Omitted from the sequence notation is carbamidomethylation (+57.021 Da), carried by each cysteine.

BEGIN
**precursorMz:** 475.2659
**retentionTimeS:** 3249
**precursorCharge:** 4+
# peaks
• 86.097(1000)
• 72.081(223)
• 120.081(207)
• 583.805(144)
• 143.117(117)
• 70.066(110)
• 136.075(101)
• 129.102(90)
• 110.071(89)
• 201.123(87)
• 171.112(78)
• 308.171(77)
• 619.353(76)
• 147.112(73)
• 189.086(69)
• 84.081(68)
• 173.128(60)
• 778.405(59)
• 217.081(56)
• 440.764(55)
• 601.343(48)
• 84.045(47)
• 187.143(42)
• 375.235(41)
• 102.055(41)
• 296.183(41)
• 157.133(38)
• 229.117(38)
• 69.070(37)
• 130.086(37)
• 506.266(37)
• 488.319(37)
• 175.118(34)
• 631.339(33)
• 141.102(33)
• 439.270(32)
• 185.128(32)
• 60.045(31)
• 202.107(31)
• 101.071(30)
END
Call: GIHPTIISESFQKALEK [highly likely]
Mods: none
Theoretical neutral mass: 1897.0309 Da
Intensity explained: 78%
Cleavages seen: 6 of 16
Protein match: T-complex protein 1 subunit delta (CCT4, P50991)
Species: Homo sapiens
Order taken from the database: G1-I2, P4-T5, S8-E16
Assignments: 60.05: S immonium; 70.07: P immonium; 84.05: E-H2O immonium; 84.08: K-NH3 immonium; 86.10: L/I immonium; 101.07: Q immonium; 102.06: E immonium; 110.07: H immonium; 120.08: F immonium; 129.10: y1-H2O; 130.09: y1-NH3; 143.12: a2; 147.11: y1; 157.13: internal AL-CO; 171.11: b2; 173.13: internal IS-CO; 185.13: internal AL; 189.09: internal SE-CO; 201.12: internal IS; 217.08: internal SE; 308.17: b3; 506.27: b5; 583.81: y10++; 601.34: b6-H2O; 619.35: b6; 631.34: y11-H2O++

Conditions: Sample origin: Homo sapiens. Recorded for this sample: strain: U2OS; material: cells; method: SILAC labelling, Q Exactive. Digestion: trypsin. Note that fragmentation was by HCD.